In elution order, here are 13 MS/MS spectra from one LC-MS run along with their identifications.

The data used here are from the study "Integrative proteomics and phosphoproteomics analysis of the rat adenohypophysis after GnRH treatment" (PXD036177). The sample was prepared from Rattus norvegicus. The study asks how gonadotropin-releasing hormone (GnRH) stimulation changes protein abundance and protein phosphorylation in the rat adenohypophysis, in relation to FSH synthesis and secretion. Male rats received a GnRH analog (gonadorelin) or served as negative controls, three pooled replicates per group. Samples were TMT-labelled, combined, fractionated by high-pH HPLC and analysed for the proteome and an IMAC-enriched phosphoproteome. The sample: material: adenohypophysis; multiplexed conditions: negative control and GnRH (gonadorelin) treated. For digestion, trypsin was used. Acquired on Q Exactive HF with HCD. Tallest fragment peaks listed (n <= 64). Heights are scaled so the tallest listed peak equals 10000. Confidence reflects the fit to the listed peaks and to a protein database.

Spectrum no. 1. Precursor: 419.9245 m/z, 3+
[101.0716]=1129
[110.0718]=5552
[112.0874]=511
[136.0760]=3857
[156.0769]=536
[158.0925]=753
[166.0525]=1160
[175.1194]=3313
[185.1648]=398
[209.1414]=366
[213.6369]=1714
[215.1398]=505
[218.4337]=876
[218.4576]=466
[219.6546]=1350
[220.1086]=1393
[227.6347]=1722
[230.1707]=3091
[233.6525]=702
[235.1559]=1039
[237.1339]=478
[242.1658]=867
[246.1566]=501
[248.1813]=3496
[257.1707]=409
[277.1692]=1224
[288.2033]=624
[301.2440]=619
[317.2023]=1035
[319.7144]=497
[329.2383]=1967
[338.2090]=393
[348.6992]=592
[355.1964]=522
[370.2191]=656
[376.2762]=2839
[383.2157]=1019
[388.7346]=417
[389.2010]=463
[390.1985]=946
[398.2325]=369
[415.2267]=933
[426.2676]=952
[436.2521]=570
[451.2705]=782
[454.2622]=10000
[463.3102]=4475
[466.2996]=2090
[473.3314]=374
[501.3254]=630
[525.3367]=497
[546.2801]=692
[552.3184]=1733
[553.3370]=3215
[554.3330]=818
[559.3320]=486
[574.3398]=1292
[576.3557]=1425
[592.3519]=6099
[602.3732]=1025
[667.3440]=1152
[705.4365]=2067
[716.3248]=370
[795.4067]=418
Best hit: (tmt)-SHVIESK(tmt)
Confidence: secure
Precursor error: +1.8 ppm
Share of listed intensity explained: 46%
Bonds covered: 6 of 6
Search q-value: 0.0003
Marked peaks: 110.0718 (Imm-H), 209.1414 (internal-HV-CO), 227.6347 (b2(2+)), 230.1707 (intact tag), 237.1339 (internal-HV), 277.1692 (b3(2+)), 317.2023 (b1), 376.2762 (y1), 398.2325 (b5(2+)), 426.2676 (a2), 436.2521 (b2-H2O), 454.2622 (b2), 463.3102 (y2), 525.3367 (a3), 574.3398 (y3-H2O), 592.3519 (y3), 705.4365 (y4)
Probable second peptide in the scan: (tmt)-VHQDTYIR/3 at m/z 420.90, with 175.1194 (y1), 288.2033 (y2), 451.2705 (y3), 466.2996 (b2), 552.3184 (y4), 667.3440 (y5), 795.4067 (y6)

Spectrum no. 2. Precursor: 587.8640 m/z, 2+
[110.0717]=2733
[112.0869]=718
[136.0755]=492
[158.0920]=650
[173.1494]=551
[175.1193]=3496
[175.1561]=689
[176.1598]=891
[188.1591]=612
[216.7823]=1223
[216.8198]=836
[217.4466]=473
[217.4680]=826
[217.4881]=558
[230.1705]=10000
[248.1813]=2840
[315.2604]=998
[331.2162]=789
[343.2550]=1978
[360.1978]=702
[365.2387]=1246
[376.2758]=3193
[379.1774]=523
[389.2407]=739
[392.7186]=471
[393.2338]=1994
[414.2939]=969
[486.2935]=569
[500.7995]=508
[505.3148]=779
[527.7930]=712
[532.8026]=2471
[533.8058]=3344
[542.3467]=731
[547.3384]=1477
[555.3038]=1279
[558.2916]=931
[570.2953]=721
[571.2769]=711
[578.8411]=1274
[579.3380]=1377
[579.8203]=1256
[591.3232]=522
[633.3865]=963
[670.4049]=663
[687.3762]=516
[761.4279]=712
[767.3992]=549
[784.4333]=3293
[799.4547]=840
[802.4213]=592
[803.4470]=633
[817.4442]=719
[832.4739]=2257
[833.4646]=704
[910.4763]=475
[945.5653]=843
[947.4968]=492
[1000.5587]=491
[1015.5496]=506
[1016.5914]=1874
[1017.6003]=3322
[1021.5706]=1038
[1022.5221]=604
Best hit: (tmt)-IAAGQEK(tmt)
Confidence: secure
Precursor error: +1.0 ppm
Share of listed intensity explained: 29%
Bonds covered: 5 of 6
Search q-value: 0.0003
Marked peaks: 230.1705 (intact tag), 315.2604 (a1), 343.2550 (b1), 376.2758 (y1), 414.2939 (b2), 505.3148 (y2), 542.3467 (b4), 633.3865 (y3), 670.4049 (b5), 761.4279 (y5), 799.4547 (b6), 832.4739 (y6)

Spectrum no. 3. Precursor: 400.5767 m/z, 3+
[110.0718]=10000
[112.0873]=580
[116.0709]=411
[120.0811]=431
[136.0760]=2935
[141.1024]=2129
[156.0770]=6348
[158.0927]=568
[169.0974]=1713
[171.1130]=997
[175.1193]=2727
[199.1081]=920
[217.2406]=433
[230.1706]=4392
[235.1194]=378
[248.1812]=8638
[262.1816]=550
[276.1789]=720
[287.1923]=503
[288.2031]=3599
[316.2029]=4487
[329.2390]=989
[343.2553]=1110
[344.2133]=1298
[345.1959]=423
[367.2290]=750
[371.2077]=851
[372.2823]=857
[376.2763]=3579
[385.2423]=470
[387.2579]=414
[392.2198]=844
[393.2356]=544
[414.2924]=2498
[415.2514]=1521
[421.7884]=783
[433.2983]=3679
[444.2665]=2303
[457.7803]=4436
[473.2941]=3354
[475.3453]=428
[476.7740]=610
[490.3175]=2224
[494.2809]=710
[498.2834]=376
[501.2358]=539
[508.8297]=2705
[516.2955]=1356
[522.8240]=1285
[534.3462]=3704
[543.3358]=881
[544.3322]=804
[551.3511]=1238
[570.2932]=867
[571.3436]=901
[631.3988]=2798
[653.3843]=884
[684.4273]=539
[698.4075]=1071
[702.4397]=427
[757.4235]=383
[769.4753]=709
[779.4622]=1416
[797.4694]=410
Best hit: (tmt)-ALHDTGK(tmt)
Confidence: probable
Precursor error: +0.6 ppm
Share of listed intensity explained: 27%
Bonds covered: 5 of 6
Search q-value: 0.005
Marked peaks: 110.0718 (Imm-H), 230.1706 (intact tag), 276.1789 (b3(2+)), 376.2763 (y1), 414.2924 (b2), 433.2983 (y2), 534.3462 (y3), 551.3511 (b3)

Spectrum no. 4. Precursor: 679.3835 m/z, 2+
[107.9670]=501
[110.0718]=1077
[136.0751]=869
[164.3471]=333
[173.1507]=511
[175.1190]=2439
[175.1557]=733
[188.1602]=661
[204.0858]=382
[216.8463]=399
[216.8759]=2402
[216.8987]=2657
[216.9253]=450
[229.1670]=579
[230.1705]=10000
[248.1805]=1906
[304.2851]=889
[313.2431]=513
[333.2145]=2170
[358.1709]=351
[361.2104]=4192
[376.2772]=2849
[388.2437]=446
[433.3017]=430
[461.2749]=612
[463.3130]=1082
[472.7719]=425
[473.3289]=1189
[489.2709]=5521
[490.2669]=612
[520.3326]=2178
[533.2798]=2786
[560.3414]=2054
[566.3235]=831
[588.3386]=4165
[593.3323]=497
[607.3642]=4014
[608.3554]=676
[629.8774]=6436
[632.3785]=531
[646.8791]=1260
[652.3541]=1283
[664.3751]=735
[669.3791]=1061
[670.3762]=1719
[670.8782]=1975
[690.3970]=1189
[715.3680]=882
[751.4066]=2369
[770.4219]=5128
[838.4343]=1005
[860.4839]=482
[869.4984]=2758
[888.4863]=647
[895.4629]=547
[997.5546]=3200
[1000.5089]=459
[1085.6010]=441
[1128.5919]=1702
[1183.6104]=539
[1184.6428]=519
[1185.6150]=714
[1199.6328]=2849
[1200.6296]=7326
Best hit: (tmt)-MQVYSGSK(tmt)
Confidence: secure
Precursor error: +3.5 ppm
Share of listed intensity explained: 52%
Bonds covered: 7 of 7
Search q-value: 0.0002
Marked peaks: 136.0751 (Imm-Y), 230.1705 (intact tag), 333.2145 (a1), 361.2104 (b1), 376.2772 (y1), 461.2749 (a2), 463.3130 (y2), 489.2709 (b2), 520.3326 (y3), 560.3414 (a3), 588.3386 (b3), 607.3642 (y4), 670.3762 (prec-H2O(2+)), 670.8782 (prec-NH3(2+)), 751.4066 (b4), 770.4219 (y5), 838.4343 (b5), 869.4984 (y6), 895.4629 (b6), 997.5546 (y7)

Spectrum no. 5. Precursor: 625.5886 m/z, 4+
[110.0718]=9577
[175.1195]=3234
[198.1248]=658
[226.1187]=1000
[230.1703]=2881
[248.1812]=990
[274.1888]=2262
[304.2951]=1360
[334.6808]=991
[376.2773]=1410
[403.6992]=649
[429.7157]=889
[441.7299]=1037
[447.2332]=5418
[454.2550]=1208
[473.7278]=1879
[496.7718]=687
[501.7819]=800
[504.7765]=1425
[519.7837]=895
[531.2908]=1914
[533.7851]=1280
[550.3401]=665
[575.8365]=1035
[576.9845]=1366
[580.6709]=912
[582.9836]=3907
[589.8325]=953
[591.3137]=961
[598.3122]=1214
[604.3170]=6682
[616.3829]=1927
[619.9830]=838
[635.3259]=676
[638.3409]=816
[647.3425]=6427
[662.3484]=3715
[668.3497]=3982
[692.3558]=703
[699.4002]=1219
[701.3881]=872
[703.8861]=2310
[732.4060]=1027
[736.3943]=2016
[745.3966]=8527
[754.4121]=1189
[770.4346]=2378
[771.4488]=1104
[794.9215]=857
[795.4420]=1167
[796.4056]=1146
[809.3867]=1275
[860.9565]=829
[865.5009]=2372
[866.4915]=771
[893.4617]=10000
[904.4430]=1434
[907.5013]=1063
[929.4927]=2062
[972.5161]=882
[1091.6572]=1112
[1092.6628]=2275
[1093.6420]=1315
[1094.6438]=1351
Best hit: (tmt)-QVQNAHTGLDLTVPQHQEVR
Confidence: secure
Precursor error: +2.4 ppm
Share of listed intensity explained: 56%
Bonds covered: 14 of 19
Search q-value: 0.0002
Marked peaks: 110.0718 (Imm-H), 175.1195 (y1), 198.1248 (internal-PQ-CO), 226.1187 (internal-PQ), 230.1703 (intact tag), 274.1888 (y2), 334.6808 (y5(2+)), 447.2332 (y7(2+)), 454.2550 (b6(2+)), 496.7718 (y8(2+)), 504.7765 (b7(2+)), 531.2908 (y4), 589.8325 (b9(2+)), 638.3409 (b10-H2O(2+)), 647.3425 (b10(2+)), 668.3497 (y5), 699.4002 (b4), 703.8861 (b11(2+)), 745.3966 (b12-H2O(2+)), 754.4121 (b12(2+)), 770.4346 (b5), 795.4420 (b13-NH3(2+)), 796.4056 (y6), 893.4617 (y7), 907.5013 (b6)
Probable second peptide in the scan: (tmt)-M(ox)GPLGLDHM(ox)ASSIER/3 at m/z 625.65, with 591.3137 (y5), 662.3484 (y6), 701.3881 (b5), 809.3867 (y7)

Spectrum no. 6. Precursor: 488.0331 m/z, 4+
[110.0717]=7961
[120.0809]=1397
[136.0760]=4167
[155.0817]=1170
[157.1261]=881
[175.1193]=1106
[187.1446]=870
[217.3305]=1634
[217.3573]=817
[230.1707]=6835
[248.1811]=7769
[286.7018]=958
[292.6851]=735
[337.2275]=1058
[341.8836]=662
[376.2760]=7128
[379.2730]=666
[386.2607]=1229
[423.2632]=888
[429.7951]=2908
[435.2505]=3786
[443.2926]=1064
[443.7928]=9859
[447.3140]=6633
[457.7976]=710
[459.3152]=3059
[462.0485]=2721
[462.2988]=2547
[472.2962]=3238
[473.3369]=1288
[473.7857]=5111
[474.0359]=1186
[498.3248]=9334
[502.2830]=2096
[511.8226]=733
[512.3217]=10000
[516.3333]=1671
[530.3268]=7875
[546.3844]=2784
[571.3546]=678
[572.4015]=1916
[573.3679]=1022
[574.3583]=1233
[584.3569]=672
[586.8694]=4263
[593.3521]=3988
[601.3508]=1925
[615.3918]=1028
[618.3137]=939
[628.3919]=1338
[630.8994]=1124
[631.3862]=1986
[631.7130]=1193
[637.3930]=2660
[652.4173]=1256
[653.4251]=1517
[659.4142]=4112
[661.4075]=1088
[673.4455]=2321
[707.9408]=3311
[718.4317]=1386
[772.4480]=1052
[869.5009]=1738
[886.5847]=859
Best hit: (tmt)-SANVYPNFRPTPK(tmt)
Confidence: probable
Precursor error: +5.0 ppm
Share of listed intensity explained: 17%
Bonds covered: 4 of 12
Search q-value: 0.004
Marked peaks: 120.0809 (Imm-F), 136.0760 (Imm-Y), 230.1707 (intact tag), 376.2760 (y1), 502.2830 (b3), 593.3521 (y8(2+)), 601.3508 (b4), 653.4251 (y4-H2O)

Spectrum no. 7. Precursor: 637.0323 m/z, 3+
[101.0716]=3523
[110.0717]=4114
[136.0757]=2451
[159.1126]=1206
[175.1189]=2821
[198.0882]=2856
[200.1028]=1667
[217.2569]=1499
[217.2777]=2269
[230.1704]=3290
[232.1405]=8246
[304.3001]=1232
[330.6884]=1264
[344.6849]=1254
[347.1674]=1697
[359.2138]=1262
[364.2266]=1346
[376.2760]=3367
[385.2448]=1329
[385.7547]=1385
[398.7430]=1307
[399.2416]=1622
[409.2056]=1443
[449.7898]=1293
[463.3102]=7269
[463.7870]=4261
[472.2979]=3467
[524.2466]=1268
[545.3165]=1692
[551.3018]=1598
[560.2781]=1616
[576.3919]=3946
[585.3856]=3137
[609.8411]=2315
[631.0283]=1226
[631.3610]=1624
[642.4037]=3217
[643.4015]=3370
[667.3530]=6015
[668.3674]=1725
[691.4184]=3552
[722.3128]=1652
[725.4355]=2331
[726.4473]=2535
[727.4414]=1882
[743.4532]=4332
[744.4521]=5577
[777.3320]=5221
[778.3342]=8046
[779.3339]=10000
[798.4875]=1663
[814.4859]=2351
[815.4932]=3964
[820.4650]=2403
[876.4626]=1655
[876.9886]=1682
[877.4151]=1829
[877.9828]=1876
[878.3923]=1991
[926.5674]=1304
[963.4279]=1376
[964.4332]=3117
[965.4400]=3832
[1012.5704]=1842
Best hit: (tmt)-RLEGIQYEDISK(tmt)
Confidence: secure
Precursor error: +1.5 ppm
Share of listed intensity explained: 27%
Bonds covered: 6 of 11
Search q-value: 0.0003
Marked peaks: 101.0716 (Imm-Q), 136.0757 (Imm-Y), 230.1704 (intact tag), 376.2760 (y1), 463.3102 (y2), 463.7870 (b6(2+)), 545.3165 (b7(2+)), 576.3919 (y3), 609.8411 (b8(2+)), 631.0283 (prec-H2O(3+)), 631.3610 (prec-NH3(3+)), 667.3530 (b9(2+)), 691.4184 (y4), 820.4650 (y5), 926.5674 (b6)
Probable second peptide in the scan: (tmt)-EILGTAQSVGC(cam)NVDGR/3 at m/z 635.66, with 175.1189 (y1), 232.1405 (y2), 347.1674 (y3), 472.2979 (b2), 560.2781 (y5), 585.3856 (b3), 642.4037 (b4), 743.4532 (b5), 777.3320 (y7), 814.4859 (b6), 963.4279 (y9)

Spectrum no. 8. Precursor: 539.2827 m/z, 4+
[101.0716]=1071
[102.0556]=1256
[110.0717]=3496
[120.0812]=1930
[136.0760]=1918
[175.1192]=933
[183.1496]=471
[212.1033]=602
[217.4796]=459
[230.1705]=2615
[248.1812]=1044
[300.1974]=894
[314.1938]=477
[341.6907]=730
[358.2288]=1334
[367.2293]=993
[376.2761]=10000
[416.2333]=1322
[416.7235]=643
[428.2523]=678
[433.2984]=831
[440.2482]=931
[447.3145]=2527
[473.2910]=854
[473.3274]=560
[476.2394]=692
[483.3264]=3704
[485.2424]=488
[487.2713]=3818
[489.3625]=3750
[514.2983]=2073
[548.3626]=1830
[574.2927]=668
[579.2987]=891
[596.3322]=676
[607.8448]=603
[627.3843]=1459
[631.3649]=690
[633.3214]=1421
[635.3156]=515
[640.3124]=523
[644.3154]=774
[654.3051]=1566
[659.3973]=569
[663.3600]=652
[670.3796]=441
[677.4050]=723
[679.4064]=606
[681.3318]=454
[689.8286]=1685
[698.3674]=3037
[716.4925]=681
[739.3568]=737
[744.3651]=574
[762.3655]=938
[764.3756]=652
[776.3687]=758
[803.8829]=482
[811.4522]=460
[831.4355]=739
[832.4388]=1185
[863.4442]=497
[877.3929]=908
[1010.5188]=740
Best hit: (tmt)-GEYQGVFHC(cam)AVETAK(tmt)
Confidence: secure
Precursor error: +1.7 ppm
Share of listed intensity explained: 45%
Bonds covered: 12 of 14
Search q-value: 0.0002
Marked peaks: 101.0716 (Imm-Q), 102.0556 (Imm-E), 110.0717 (Imm-H), 120.0812 (Imm-F), 136.0760 (Imm-Y), 230.1705 (intact tag), 376.2761 (y1), 416.2333 (b2), 447.3145 (y2), 548.3626 (y3), 574.2927 (b8(2+)), 579.2987 (b3), 654.3051 (b9(2+)), 659.3973 (y4-H2O), 677.4050 (y4), 689.8286 (b10(2+)), 739.3568 (b11(2+)), 764.3756 (b5), 803.8829 (b12(2+)), 863.4442 (b6), 1010.5188 (b7)

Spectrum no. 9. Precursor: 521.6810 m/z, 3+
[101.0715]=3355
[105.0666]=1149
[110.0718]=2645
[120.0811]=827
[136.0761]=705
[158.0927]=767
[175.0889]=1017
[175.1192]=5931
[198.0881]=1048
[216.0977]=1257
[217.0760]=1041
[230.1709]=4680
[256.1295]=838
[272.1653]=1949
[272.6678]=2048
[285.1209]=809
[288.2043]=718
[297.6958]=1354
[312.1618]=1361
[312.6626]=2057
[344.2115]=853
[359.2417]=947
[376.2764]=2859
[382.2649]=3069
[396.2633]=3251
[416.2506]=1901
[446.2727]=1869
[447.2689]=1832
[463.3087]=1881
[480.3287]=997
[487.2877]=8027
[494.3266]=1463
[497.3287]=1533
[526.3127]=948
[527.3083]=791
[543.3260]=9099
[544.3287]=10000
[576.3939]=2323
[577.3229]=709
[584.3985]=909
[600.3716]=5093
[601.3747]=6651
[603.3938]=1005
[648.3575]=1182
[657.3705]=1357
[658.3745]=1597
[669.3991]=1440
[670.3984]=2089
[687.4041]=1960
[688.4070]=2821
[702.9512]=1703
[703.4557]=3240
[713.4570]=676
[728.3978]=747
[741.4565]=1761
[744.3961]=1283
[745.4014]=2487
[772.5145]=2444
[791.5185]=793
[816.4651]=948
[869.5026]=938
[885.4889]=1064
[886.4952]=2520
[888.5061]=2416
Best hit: (tmt)-K(tmt)GFPVLSK(tmt)
Confidence: probable
Precursor error: +3.0 ppm
Share of listed intensity explained: 15%
Bonds covered: 4 of 7
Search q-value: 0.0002
Marked peaks: 120.0811 (Imm-F), 230.1709 (intact tag), 376.2764 (y1), 396.2633 (b3(2+)), 463.3087 (y2), 494.3266 (b5(2+)), 576.3939 (y3), 772.5145 (y5), 791.5185 (b3)
Probable second peptide in the scan: (tmt)-WALSQSNPSALR/3 at m/z 520.29, with 175.1192 (y1), 288.2043 (y2), 359.2417 (y3), 446.2727 (y4), 487.2877 (b2), 543.3260 (y5), 600.3716 (b3), 657.3705 (y6), 687.4041 (b4), 744.3961 (y7)

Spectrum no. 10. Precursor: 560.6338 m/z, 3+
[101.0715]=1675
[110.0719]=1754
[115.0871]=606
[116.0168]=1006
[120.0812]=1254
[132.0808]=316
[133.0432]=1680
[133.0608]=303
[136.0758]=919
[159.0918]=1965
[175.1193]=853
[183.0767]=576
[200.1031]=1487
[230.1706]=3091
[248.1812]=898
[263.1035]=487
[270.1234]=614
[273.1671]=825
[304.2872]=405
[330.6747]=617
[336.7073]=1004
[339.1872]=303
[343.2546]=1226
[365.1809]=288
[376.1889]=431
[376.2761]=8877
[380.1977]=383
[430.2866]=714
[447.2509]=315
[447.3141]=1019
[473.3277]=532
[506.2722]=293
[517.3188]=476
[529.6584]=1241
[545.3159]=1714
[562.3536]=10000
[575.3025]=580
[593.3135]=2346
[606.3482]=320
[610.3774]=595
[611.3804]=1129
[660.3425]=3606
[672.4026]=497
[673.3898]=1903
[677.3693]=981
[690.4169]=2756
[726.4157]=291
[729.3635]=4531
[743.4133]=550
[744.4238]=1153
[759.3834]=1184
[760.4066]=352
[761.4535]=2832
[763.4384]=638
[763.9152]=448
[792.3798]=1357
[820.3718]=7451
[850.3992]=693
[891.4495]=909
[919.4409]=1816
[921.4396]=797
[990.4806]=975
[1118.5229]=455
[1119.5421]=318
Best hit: (tmt)-ISDDC(cam)VAQWK(tmt)
Confidence: secure
Precursor error: +2.5 ppm
Share of listed intensity explained: 65%
Bonds covered: 9 of 9
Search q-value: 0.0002
Marked peaks: 101.0715 (Imm-Q), 133.0432 (Imm-C(cam)), 159.0918 (Imm-W), 200.1031 (internal-AQ), 230.1706 (intact tag), 273.1671 (y2-NH3(2+)), 343.2546 (b1), 376.2761 (y1), 430.2866 (b2), 517.3188 (a3), 545.3159 (b3), 562.3536 (y2), 660.3425 (b4), 672.4026 (y3-H2O), 673.3898 (y3-NH3), 690.4169 (y3), 744.4238 (y4-NH3), 761.4535 (y4), 792.3798 (a5), 820.3718 (b5), 891.4495 (a6), 919.4409 (b6), 990.4806 (b7), 1118.5229 (b8)

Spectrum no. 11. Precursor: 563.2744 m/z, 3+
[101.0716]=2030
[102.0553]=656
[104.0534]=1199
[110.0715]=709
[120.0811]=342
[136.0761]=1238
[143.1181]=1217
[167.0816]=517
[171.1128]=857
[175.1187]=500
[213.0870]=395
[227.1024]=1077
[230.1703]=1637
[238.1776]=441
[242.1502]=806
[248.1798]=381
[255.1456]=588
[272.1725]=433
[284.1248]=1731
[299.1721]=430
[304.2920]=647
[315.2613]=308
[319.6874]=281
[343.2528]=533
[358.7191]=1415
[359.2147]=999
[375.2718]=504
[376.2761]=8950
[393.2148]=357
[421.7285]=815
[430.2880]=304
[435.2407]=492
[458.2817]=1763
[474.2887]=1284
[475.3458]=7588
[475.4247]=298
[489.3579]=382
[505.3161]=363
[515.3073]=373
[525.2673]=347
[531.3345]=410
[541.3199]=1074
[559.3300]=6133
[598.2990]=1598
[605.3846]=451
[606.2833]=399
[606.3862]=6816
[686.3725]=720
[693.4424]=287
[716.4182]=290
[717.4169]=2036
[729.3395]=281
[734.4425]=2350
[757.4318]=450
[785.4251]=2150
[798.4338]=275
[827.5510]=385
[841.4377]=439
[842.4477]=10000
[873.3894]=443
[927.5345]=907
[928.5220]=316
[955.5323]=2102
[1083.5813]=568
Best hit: (tmt)-LMPDEGSMYYPR
Confidence: probable
Precursor error: +3.9 ppm
Share of listed intensity explained: 14%
Bonds covered: 9 of 11
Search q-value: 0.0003
Marked peaks: 102.0553 (Imm-E), 104.0534 (Imm-M), 136.0761 (Imm-Y), 175.1187 (y1), 230.1703 (intact tag), 255.1456 (y2-NH3), 272.1725 (y2), 315.2613 (a1), 343.2528 (b1), 435.2407 (y3), 474.2887 (b2), 598.2990 (y4), 686.3725 (b4), 729.3395 (y5), 873.3894 (y7)
Probable second peptide in the scan: (tmt)-EVTPEGLQMVK(tmt)/3 at m/z 563.66, with 376.2761 (y1), 458.2817 (b2), 475.3458 (y2), 559.3300 (b3), 606.3862 (y3), 734.4425 (y4), 785.4251 (b5), 842.4477 (b6), 955.5323 (b7), 1083.5813 (b8)

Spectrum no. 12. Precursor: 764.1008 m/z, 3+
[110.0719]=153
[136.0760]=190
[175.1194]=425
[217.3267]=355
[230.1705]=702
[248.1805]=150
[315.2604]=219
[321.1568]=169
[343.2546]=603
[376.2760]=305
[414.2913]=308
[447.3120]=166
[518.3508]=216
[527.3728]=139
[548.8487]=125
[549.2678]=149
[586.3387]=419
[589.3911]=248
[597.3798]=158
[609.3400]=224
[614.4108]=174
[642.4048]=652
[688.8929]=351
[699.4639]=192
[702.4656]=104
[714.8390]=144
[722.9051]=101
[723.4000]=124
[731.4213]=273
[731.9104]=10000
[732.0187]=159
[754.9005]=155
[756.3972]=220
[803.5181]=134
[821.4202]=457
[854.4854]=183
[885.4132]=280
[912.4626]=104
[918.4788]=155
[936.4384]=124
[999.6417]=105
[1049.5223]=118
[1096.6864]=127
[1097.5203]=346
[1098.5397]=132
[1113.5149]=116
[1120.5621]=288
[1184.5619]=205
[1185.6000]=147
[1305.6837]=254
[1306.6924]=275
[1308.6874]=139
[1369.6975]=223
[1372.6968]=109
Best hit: (tmt)-QLDPGGDQGPPPVTLAAAK(tmt)
Confidence: probable
Precursor error: +3.1 ppm
Share of listed intensity explained: 13%
Bonds covered: 11 of 18
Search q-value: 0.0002
Marked peaks: 230.1705 (intact tag), 376.2760 (y1), 447.3120 (y2), 518.3508 (y3), 548.8487 (y9(2+)), 586.3387 (b3), 589.3911 (y4), 597.3798 (y10(2+)), 702.4656 (y5), 803.5181 (y6), 912.4626 (b7), 999.6417 (y8), 1096.6864 (y9)

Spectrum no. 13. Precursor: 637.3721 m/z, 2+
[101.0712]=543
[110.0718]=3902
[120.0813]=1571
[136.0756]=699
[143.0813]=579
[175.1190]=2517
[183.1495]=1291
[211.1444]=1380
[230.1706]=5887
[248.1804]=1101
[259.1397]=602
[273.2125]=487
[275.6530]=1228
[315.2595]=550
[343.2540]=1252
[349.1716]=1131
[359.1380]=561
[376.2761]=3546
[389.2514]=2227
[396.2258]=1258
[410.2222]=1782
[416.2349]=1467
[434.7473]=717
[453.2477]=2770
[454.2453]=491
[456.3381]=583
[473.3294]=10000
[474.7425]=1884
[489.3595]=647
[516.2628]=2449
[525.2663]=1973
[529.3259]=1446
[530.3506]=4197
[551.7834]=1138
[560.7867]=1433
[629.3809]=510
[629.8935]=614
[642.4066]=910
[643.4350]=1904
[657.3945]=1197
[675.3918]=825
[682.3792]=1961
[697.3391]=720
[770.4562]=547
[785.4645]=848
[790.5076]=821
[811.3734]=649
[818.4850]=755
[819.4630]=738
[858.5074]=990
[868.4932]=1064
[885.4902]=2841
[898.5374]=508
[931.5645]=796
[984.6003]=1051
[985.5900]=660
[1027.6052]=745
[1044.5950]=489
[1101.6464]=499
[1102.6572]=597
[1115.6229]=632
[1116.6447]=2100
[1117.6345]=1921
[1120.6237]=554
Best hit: (tmt)-ADLLQDITR
Confidence: probable
Precursor error: +4.4 ppm
Share of listed intensity explained: 22%
Bonds covered: 6 of 8
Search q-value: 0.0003
Marked peaks: 101.0712 (Imm-Q), 175.1190 (y1), 230.1706 (intact tag), 259.1397 (y2-NH3), 273.2125 (a1), 389.2514 (y3), 416.2349 (b2), 529.3259 (b3), 642.4066 (b4), 770.4562 (b5), 858.5074 (y7), 885.4902 (b6)